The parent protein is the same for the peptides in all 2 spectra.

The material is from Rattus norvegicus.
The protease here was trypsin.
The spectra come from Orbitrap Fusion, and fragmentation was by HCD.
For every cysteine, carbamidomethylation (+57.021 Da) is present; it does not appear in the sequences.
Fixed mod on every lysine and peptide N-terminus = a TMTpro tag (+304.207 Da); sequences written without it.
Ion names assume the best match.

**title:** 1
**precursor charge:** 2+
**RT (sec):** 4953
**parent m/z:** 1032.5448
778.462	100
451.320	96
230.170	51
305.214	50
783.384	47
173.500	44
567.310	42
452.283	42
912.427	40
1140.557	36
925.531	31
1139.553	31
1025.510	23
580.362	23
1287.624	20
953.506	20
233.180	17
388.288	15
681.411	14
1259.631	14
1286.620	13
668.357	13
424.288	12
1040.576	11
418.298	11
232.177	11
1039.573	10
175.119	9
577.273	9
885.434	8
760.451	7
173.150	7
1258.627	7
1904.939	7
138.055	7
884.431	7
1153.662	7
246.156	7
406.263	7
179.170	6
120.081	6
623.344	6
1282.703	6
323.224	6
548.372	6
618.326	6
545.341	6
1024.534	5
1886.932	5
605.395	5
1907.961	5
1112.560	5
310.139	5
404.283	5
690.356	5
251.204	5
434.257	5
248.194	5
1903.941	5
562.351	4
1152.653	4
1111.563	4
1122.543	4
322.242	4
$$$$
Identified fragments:
imm. F: 120.081
cleaved tag: 305.214
a1: 424.288
y1: 451.320
b1: 452.283
y2-H2O: 562.351
b2: 567.310
y2: 580.362
b3: 668.357
y3: 681.411
y9-NH3²⁺: 690.356
y4-H2O: 760.451
y4: 778.462
b4: 783.384
a5: 884.431
a5+i: 885.434
b5: 912.427
y5: 925.531
b6: 1025.510
y6: 1039.573
y6+i: 1040.576
a7: 1111.563
a7+i: 1112.560
b7: 1139.553
b7+i: 1140.557
y7: 1152.653
a8: 1258.627
b8: 1286.620
b8+i: 1287.624
Top candidate: FDTDELNFPTEK
Probability correct: 99%

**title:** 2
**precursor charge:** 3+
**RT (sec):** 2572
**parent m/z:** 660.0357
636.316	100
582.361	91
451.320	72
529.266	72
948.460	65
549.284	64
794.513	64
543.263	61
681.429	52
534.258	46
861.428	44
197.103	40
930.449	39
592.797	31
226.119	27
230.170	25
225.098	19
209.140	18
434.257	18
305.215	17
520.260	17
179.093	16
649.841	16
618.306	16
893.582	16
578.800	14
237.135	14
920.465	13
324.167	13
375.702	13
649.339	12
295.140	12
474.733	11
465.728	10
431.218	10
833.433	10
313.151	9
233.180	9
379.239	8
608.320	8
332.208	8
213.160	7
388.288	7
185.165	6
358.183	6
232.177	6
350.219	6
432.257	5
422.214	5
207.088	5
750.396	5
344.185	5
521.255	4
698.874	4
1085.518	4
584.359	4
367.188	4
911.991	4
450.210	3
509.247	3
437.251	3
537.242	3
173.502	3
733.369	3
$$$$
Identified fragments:
internal VL-CO: 185.165
internal SH-CO: 197.103
internal SH-H2O: 207.088
internal HV-CO: 209.140
internal VL: 213.160
internal SH: 225.098
internal PQ: 226.119
internal HV: 237.135
internal SPQ-H2O: 295.140
cleaved tag: 305.215
internal SPQ: 313.151
internal SHV: 324.167
internal HVL: 350.219
b1: 434.257
internal SHVL: 437.251
internal PQSH: 450.210
y1: 451.320
b7-H2O²⁺: 534.258
b7²⁺: 543.263
b2: 549.284
y2: 582.361
b8²⁺: 592.797
a3: 608.320
b3-H2O: 618.306
b3: 636.316
b9²⁺: 649.339
b9²⁺+i: 649.841
y3: 681.429
b10²⁺: 698.874
b4: 733.369
y4: 794.513
a5: 833.433
b5: 861.428
y5: 893.582
a6: 920.465
b6-H2O: 930.449
b6: 948.460
b7: 1085.518
Top candidate: EDSPQSHVLVMK
Probability correct: 99%

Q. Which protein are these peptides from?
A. Sodium/potassium-transporting ATPase subunit alpha-2 (Atp1a2, P06686).

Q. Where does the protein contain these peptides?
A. EDSPQSHVLVMK (494-505), FDTDELNFPTEK (568-579).

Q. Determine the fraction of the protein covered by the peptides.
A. Residue count: 24 covered of 1020 total (2%).